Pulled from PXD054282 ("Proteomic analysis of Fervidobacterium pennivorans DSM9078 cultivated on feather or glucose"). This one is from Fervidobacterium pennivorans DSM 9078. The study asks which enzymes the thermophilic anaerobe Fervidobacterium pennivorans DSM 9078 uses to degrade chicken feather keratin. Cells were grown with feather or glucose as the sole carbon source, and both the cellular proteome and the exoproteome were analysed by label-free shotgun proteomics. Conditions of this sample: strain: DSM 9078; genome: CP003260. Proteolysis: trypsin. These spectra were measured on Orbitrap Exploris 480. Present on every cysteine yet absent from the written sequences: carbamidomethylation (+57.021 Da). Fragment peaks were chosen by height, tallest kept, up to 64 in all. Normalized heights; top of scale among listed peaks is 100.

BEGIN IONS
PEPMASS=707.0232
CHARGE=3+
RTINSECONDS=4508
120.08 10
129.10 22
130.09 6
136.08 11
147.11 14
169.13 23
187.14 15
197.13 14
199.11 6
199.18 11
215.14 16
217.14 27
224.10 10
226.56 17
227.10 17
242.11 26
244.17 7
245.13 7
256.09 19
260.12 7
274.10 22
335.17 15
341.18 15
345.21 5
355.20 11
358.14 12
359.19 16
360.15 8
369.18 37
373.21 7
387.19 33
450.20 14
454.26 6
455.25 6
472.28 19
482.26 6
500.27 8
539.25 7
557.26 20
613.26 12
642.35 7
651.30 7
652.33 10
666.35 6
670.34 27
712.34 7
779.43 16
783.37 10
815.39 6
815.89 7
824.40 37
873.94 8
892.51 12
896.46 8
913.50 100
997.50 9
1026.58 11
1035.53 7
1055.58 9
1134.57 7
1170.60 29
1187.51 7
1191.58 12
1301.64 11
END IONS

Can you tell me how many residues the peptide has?
Residue count: 20.

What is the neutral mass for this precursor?
The calculation (m/z − 1.00728) × 3 returns 2118.048 Da.

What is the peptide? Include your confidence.
ASTIVPEMVGHTIAVYN(+0.98)GMK
Reliability: 99%

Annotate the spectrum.
147.11 y1+
335.17 y3+
450.20 y4+
613.26 y5+
712.34 y6+
783.37 y7+
896.46 y8+
997.50 y9+
1134.57 y10+
1191.58 y11+
824.40 y15++
873.94 y16++
260.12 b3+
373.21 b4+
472.28 b5+
129.10 y1-H2O+
130.09 y1-NH3+
815.39 y15-H2O++
815.89 y15-NH3++
242.11 b3-H2O+
355.20 b4-H2O+
454.26 b5-H2O+
345.21 a4+
358.14 internal PEM
136.08 immonium Y

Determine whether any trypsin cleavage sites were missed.
No.

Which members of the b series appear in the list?
b3, b4 and b5.